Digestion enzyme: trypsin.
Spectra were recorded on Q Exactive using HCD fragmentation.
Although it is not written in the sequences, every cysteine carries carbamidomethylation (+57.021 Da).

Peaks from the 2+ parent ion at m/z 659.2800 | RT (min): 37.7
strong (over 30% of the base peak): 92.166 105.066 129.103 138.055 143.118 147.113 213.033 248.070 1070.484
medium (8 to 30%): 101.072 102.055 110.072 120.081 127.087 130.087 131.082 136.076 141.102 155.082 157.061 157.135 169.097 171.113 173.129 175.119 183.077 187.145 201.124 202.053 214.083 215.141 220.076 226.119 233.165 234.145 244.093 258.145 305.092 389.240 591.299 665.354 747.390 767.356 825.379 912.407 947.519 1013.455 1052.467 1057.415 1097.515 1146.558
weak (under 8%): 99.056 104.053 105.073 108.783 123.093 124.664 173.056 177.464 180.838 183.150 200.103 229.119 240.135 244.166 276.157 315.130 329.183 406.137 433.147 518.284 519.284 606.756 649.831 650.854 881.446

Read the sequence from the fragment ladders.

In neutral form, the 2+ precursor at m/z 659.2800 has a mass of 1316.545 Da.

The y series goes from the C-terminus, and its starting value is water plus a proton (19.018):
y1 147.113: +128.095 = K
y2 276.157: +129.044 = E
y3 389.240: +113.083 = L/I
y4 518.284: +129.044 = E
y5 665.354: +147.070 = F
y6 825.379: +160.025 = C(+57.02)
y7 912.407: +87.028 = S
y8 1013.455: +101.048 = T
y9 1070.484: +57.029 = G
How far from the last y ion to MH+? 247.07 = a gap (could be C(+57.02) + S, in either order)

For the b series, read from the N-terminus and start from a proton (1.007):
b2 248.070: +247.063 = a gap (could be C(+57.02) + S, in either order)
b3 305.092: +57.022 = G
b4 406.137: +101.045 = T

Together the steps give <247.063>GTSCFELEK, with each open stretch written as its mass. L = Leu or Ile.

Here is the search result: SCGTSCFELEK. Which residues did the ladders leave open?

Gap 247.063 -> SC[Carbamidomethyl] (247.063)
The peptide's calculated mass is 1316.538 Da.

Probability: 0.99
Fragment matches:
  147.113 y1
  276.157 y2
  389.240 y3
  518.284 y4
  665.354 y5
  825.379 y6
  912.407 y7
  1013.455 y8
  1070.484 y9
  248.070 b2
  305.092 b3
  406.137 b4
  129.103 y1-H2O
  130.087 y1-NH3
  258.145 y2-H2O
  1052.467 y9-H2O
  606.756 y10-H2O++
  220.076 a2
  102.055 immonium E
  120.081 immonium F